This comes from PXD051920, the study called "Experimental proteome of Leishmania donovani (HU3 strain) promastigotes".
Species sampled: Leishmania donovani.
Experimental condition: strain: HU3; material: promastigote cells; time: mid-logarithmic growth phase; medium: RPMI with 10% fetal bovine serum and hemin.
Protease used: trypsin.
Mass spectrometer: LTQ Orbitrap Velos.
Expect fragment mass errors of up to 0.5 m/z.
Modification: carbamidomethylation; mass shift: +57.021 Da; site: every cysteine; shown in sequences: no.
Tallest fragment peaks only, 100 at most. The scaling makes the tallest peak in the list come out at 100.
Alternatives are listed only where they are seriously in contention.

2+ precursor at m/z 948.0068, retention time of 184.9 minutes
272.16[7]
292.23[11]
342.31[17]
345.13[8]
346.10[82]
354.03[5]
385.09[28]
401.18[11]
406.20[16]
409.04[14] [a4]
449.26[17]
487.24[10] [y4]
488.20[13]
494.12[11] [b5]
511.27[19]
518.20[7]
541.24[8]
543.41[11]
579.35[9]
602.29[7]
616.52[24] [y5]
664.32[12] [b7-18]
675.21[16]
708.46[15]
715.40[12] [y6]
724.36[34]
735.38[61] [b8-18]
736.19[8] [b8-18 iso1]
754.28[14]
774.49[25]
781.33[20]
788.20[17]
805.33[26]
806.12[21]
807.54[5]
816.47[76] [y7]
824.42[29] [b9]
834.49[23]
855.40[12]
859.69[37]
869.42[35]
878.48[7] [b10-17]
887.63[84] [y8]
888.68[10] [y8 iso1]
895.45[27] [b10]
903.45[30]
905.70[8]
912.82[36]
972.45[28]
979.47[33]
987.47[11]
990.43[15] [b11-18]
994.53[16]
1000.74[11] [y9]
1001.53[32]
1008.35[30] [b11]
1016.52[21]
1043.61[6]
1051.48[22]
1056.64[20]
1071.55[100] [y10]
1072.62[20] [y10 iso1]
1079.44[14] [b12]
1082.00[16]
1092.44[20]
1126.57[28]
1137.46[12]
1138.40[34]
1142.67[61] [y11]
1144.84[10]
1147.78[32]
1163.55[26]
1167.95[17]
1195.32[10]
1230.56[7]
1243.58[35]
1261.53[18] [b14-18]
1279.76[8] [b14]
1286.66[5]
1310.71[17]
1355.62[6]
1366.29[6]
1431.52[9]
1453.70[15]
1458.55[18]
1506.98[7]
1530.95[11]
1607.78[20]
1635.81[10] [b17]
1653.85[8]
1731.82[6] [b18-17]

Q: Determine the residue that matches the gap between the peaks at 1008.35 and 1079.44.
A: Between the peaks lies a gap of 71.09, matching alanine (A), for which the residue mass is 71.04.

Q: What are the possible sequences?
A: {"MYAAGSTAAAIATVENLLK": "99%"}

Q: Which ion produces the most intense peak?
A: That's y10 at m/z 1071.55, in other words the last 10 residues (AIATVENLLK), charge 1+.

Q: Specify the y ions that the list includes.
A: y4, y5, y6, y7, y8, y9, y10 and y11.

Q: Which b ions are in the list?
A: b5, b9, b10, b11, b12, b14 and b17.

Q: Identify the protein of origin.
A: methionine--tRNA ligase (CGC20_22480, A0A504Y1G6), residues 628 to 646; number of other genes with the same peptide: 4.